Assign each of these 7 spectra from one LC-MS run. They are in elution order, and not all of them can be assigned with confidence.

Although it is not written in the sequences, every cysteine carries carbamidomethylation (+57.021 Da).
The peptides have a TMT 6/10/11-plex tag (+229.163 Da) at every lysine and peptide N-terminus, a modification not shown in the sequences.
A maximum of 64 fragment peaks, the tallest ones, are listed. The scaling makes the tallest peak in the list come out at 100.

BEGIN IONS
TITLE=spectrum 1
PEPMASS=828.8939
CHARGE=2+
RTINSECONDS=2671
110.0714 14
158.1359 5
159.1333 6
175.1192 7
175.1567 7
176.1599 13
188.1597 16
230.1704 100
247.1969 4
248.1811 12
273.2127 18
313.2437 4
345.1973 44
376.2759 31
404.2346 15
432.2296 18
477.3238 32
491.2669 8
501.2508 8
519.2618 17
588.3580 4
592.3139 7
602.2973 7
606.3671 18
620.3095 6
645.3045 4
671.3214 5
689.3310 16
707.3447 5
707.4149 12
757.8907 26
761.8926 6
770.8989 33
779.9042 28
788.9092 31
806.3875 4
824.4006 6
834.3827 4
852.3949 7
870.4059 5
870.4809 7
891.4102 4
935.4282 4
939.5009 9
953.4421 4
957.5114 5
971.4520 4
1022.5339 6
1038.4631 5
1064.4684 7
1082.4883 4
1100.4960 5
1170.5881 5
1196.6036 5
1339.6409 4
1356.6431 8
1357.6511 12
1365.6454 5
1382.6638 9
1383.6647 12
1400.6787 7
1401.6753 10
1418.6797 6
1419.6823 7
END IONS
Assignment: DSSTS(ph)YTETK (fair, 80%); or DSSTSYT(ph)ETK (speculative, 10%); or DSST(ph)SYTETK (speculative, 5%)
The fragments leave the site open.
Species: Homo sapiens
Fragment annotation, assuming the first:
ion	m/z
intact tag	230.1704
b(1)	345.1973
y(2)	477.3238
y(1)	376.2759
p-98(2+)	779.9042
b(2)	432.2296
y(3)	606.3671
b(3)	519.2618
b(5)-98	689.3310
a(2)	404.2346
y(4)	707.4149
y(6)-98	939.5009
a(3)	491.2669
b(3)-18	501.2508
b(4)-18	602.2973
a(4)	592.3139
y(5)	870.4809
b(6)-98	852.3949
b(4)	620.3095
y(3)-18	588.3580
b(7)-98	953.4421
b(8)-98	1082.4883

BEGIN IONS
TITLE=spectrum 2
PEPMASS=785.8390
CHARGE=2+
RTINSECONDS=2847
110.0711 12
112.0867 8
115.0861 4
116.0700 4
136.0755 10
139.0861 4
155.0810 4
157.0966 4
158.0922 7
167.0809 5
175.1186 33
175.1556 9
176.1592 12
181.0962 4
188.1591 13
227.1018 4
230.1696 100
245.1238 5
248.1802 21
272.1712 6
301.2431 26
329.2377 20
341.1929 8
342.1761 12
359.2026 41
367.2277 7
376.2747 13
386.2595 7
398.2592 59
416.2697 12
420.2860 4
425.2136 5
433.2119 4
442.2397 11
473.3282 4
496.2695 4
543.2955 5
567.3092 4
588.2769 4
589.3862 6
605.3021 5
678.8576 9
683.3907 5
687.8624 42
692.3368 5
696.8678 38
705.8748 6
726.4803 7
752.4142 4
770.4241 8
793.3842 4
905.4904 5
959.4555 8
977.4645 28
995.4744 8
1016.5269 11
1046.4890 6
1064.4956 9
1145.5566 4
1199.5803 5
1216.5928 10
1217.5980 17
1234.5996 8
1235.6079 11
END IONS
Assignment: VS(ph)PSTSYT(ph)PSR (good, 95%)
PTMs: phosphorylation on S2 and phosphorylation on T8
Explained intensity: 50%
Backbone bonds with an ion: 3 of 10
Species: Homo sapiens
Fragment annotation:
ion	m/z
intact tag	230.1696
b(2)-98	398.2592
y(3)	359.2026
y(1)	175.1186
y(9)-98	977.4645
a(1)	301.2431
b(1)	329.2377
y(3)-17	342.1761
y(4)-98	442.2397
imm. Y	136.0755
y(3)-18	341.1929
b(6)-98	770.4241
imm. R-17	112.0867
y(1)-17	158.0922
y(2)-17	245.1238
y(6)-98	692.3368
b(5)-98	683.3907
y(5)-98	605.3021
y(7)-98	793.3842

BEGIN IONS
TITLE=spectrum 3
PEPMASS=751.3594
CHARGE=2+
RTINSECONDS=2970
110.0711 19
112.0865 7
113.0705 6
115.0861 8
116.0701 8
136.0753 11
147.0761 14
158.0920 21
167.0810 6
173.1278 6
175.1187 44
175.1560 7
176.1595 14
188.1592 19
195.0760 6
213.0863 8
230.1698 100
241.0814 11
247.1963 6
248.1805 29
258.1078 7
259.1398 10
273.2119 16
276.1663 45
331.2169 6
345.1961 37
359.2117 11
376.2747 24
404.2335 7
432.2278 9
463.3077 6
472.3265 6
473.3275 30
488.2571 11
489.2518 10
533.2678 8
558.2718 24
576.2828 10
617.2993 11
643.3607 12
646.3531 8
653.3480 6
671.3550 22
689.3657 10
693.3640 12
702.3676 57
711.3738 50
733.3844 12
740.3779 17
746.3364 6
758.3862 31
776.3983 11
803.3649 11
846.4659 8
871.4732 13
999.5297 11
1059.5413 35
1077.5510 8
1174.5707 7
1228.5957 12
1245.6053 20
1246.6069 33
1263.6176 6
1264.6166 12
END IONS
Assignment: DSGS(ph)ISLQETR (fair, 80%); or DSGSIS(ph)LQETR (speculative, 20%)
The fragments leave the site open.
Species: Homo sapiens
Fragment annotation, assuming the first:
ion	m/z
intact tag	230.1698
p-98(2+)	702.3676
y(2)	276.1663
y(1)	175.1187
b(1)	345.1961
y(10)-98	1059.5413
b(6)-98	758.3862
b(4)-98	558.2718
b(5)-98	671.3550
y(1)-17	158.0920
b(7)-98	871.4732
y(6)	733.3844
b(8)-98	999.5297
y(2)-17	259.1398
b(3)	489.2518
b(2)	432.2278
y(7)	846.4659
y(5)	646.3531
y(4)	533.2678
a(2)	404.2335
imm. R-17	112.0865

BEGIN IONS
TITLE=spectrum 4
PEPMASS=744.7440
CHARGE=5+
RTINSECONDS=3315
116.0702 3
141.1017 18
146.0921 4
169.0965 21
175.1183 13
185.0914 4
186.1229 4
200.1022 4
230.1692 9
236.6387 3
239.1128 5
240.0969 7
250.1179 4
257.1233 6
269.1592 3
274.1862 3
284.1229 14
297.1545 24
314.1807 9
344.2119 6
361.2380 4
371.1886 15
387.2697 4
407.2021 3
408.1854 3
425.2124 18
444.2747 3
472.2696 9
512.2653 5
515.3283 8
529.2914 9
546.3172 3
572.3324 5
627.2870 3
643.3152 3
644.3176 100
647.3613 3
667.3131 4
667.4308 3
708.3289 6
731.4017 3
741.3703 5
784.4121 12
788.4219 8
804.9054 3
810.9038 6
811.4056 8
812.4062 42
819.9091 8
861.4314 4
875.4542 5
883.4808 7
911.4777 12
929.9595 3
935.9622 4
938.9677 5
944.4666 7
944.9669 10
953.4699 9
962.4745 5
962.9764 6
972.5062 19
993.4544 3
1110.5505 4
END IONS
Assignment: GGQGDPAVPAQQPADPST(ph)PERQSS(ph)PSGSEQLVR (fair, 65%); or GGQGDPAVPAQQPADPS(ph)TPERQSS(ph)PSGSEQLVR (speculative, 15%); or GGQGDPAVPAQQPADPST(ph)PERQS(ph)SPSGSEQLVR (speculative, 10%)
The fragments leave the site open.
Species: Homo sapiens
Fragment annotation, assuming the first:
ion	m/z
b(5)	644.3176
b(7)	812.4062
internal PAQ	297.1545
internal PA	169.0965
y(9)	972.5062
internal PA-28	141.1017
internal PAQQ	425.2124
internal EQL	371.1886
internal DPA	284.1229
y(1)	175.1183
b(8)	911.4777
a(7)	784.4121
b(3)	472.2696
b(4)	529.2914
intact tag	230.1692
y(15)-98(2+)	819.9091
y(7)	788.4219
y(4)	515.3283
a(8)	883.4808
internal QQ	257.1233
b(2)	344.2119
b(4)-17	512.2653
y(8)	875.4542
b(6)	741.3703
internal AQ	200.1022
y(3)	387.2697
internal PS	185.0914
a(3)	444.2747
b(5)-17	627.2870
y(6)	731.4017
y(2)	274.1862

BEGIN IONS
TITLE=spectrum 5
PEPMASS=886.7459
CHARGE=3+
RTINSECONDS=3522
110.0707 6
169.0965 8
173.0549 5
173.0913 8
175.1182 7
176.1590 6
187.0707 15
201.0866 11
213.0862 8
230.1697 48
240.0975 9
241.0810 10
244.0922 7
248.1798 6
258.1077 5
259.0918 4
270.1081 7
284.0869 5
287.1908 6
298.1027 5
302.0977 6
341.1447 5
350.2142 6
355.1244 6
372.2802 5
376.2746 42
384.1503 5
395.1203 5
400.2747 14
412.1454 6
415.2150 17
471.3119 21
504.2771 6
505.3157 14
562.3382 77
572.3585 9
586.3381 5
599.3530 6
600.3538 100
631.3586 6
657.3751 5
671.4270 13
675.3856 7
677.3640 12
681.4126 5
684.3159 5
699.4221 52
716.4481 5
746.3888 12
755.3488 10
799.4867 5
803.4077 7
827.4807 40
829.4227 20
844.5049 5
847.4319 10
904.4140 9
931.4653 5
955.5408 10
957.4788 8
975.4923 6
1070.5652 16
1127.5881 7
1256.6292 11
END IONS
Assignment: GLAEVQQDGEAEEGATS(ph)DGEK (good, 90%); or GLAEVQQDGEAEEGAT(ph)SDGEK (speculative, 10%)
The fragments leave the site open.
PTMs: phosphorylation on S17
Explained intensity: 74%
Backbone bonds with an ion: 14 of 20
Species: Homo sapiens
Fragment annotation, assuming the first:
ion	m/z
b(4)	600.3538
y(3)	562.3382
b(5)	699.4221
intact tag	230.1697
y(1)	376.2746
b(6)	827.4807
b(3)	471.3119
b(8)	1070.5652
internal GE	187.0707
b(2)	400.2747
y(2)	505.3157
a(5)	671.4270
y(5)-98	746.3888
y(4)	677.3640
b(10)	1256.6292
internal AE	201.0866
y(6)-98	847.4319
b(7)	955.5408
internal EE-18	241.0810
internal GEA-18	240.0975
a(4)	572.3585
internal AT	173.0913
internal QD	244.0922
b(9)	1127.5881
y(8)-98	975.4923
internal DGE	302.0977
b(1)	287.1908
a(6)	799.4867
internal GEA	258.1077
internal DGE-18	284.0869
b(5)-18	681.4126
a(2)	372.2802
internal DG	173.0549
internal EE	259.0918

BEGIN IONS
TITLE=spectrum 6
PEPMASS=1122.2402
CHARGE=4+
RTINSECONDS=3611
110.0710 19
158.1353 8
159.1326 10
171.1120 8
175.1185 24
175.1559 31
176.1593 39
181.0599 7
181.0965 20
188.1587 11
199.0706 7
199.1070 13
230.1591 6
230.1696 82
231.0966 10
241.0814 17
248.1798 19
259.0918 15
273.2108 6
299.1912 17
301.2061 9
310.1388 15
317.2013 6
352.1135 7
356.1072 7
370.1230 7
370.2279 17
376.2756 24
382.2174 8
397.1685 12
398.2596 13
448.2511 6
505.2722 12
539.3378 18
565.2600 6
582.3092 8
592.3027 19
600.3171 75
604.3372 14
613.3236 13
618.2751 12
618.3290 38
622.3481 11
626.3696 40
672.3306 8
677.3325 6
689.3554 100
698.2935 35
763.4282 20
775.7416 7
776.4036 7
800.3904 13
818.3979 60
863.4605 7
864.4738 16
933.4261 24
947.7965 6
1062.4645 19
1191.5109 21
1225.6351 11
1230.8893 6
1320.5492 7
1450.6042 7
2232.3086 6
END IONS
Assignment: S(ph)VSDPVEDKKEQES(ph)DEEEEEEEEDEPSGATTR (fair, 75%); or SVS(ph)DPVEDKKEQES(ph)DEEEEEEEEDEPSGATTR (speculative, 15%)
The fragments leave the site open.
Species: Homo sapiens
Fragment annotation, assuming the first:
ion	m/z
y(7)	689.3554
intact tag	230.1696
b(4)-98	600.3171
y(8)	818.3979
b(4)	698.2935
y(1)	175.1185
y(9)	933.4261
y(11)	1191.5109
y(6)	592.3027
y(10)	1062.4645
internal EE-18	241.0814
internal EE	259.0918
b(2)-98	398.2596
y(8)-18	800.3904
b(1)	397.1685
y(5)	505.2722
internal EE-28	231.0966
y(7)-17	672.3306
y(12)	1320.5492
y(4)	448.2511
b(3)-18	565.2600

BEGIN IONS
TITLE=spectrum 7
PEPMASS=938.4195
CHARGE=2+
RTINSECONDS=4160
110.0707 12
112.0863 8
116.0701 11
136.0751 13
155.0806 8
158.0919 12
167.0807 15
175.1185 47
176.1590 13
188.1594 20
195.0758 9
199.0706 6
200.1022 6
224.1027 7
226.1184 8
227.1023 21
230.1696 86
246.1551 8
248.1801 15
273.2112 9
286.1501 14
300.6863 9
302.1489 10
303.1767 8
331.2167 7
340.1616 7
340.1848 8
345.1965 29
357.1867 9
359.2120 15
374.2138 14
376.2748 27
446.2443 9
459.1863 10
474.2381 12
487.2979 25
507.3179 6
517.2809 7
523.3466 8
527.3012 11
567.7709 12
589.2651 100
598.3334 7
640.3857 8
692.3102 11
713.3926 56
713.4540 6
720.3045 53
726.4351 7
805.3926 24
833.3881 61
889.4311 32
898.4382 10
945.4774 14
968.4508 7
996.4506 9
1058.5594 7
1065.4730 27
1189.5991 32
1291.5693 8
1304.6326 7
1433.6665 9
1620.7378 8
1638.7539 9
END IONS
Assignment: DEDMLYS(ph)PELAQR (firm, 99%)
PTMs: phosphorylation on S7
Explained intensity: 71%
Backbone bonds with an ion: 11 of 12
Species: Homo sapiens
Fragment annotation:
ion	m/z
b(3)	589.2651
intact tag	230.1696
b(5)	833.3881
y(6)	713.3926
b(4)	720.3045
y(1)	175.1185
y(10)-98	1189.5991
p-98(2+)	889.4311
b(1)	345.1965
b(7)-98	1065.4730
y(4)	487.2979
a(5)	805.3926
internal PE	227.1023
y(2)-17	286.1501
y(8)-98	945.4774
y(3)	374.2138
imm. Y	136.0751
y(1)-17	158.0919
b(2)	474.2381
a(4)	692.3102
a(2)	446.2443
y(3)-17	357.1867
b(6)	996.4506
y(12)-98	1433.6665
internal PEL	340.1848
imm. R-17	112.0863
y(2)	303.1767
b(9)-98	1291.5693
y(5)-18	598.3334
a(6)	968.4508
y(11)-98	1304.6326
y(9)-98	1058.5594
internal AQ	200.1022

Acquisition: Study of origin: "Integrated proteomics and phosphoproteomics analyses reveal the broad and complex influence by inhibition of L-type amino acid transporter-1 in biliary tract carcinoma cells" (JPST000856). In terms of species, the sample is from Homo sapiens. Sample conditions: strain: KKU-213; material: biliary tract cancer cells; extract: IMAC phosphopeptide enrichment. The protease used was trypsin. Instrument of acquisition: Q Exactive.